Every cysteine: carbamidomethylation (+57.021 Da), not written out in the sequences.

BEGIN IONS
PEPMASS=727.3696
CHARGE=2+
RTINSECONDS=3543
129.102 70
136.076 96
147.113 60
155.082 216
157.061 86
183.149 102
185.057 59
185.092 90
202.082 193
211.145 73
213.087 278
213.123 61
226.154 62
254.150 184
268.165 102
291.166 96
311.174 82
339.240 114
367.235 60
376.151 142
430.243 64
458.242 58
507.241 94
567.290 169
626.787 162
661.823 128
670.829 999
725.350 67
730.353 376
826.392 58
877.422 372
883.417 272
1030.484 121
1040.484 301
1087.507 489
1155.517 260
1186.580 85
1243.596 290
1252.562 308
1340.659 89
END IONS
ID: IPGVGFGTFASEGSK (confident)
Mods: none
Formula: C66H100N16O21
Explained intensity: 56%
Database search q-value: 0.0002
From protein: D-xylose reductase [NAD(P)H] (AO090003001045, Q2UJW6)
Position in protein: 15-29
Taxon: Aspergillus oryzae
Observed mass: 1452.725 Da
Order not shown by the fragments: F9-A10, S11-E12, G13-S14
Labelled peaks: 129.102 = y1-H2O, 147.113 = y1, 155.082 = int PG, 183.149 = a2, 211.145 = b2, 254.150 = int PGV, 268.165 = b3, 291.166 = y3, 311.174 = int PGVG, 339.240 = a4, 367.235 = b4, 458.242 = int PGVGF, 507.241 = y5, 661.823 = y14-H2O++, 670.829 = y14++, 725.350 = y7, 826.392 = y8, 883.417 = y9, 1030.484 = y10, 1087.507 = y11, 1186.580 = y12, 1243.596 = y13, 1340.659 = y14

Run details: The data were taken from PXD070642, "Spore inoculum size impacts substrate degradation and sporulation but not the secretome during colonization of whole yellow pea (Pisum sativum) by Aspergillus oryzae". Species listed for the study: Lathyrus oleraceus and Aspergillus oryzae RIB40. The digest was prepared with trypsin. The instrument was Orbitrap Exploris 480.